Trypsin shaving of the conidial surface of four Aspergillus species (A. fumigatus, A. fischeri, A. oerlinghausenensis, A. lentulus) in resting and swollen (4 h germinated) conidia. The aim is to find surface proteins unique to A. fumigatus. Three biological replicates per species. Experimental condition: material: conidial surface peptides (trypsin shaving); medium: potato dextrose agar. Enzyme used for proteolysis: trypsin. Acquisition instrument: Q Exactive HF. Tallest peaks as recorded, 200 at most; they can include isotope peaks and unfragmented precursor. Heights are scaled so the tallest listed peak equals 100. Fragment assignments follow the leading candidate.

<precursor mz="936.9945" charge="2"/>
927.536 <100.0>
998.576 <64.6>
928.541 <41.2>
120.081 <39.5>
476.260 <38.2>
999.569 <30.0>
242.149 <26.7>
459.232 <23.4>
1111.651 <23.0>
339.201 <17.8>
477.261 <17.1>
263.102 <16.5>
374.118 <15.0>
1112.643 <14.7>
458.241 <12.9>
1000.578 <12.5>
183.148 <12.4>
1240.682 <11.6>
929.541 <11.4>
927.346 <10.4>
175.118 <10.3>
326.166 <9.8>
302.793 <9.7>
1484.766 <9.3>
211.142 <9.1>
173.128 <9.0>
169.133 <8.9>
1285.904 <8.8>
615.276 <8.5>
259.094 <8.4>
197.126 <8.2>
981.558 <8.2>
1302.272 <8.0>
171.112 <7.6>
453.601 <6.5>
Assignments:
120.081 → imm. F
171.112 → int(GL)
175.118 → y1
183.148 → int(PI-28)
211.142 → int(PI)
242.149 → b3
263.102 → int(FD)
339.201 → int(PIQ)
374.118 → int(DEE)
459.232 → y4-17
476.260 → y4
477.261 → y4+i
615.276 → b6-18
927.536 → y8
928.541 → y8+i
929.541 → y8+2i
998.576 → y9
1111.651 → y10
1484.766 → y13
Best match: AGLFDEEIAPIQLPGFR
Certainty: firm
Mods: none
Elemental formula: C87H133N21O25
Calculated monoisotopic mass: 1871.9781 Da
Precursor error: -2.0 ppm
Explained intensity: 73%
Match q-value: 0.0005
Neutral mass: 1871.974 Da